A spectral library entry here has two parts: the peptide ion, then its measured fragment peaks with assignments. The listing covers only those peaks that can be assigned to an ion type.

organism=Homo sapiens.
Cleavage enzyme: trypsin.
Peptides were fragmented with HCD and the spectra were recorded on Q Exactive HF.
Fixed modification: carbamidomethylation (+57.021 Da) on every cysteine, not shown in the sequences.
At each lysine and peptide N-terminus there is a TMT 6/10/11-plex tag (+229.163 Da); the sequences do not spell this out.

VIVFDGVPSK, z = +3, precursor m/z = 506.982
120.081: 45 = Imm-F;
157.097: 8 = int. GV;
185.092: 4 = int. PS;
230.170: 65 = cleaved tag;
263.103: 12 = int. FD;
280.684: 23 = y3++;
301.244: 26 = a1;
329.238: 68 = b1;
376.276: 50 = y1;
414.327: 8 = a2;
442.323: 83 = b2;
463.308: 100 = y2;
513.396: 10 = a3;
541.391: 82 = b3;
560.361: 85 = y3;
660.464: 5 = a4;
688.459: 14 = b4;
803.486: 41 = b5;
860.508: 31 = b6
Probability correct: 99%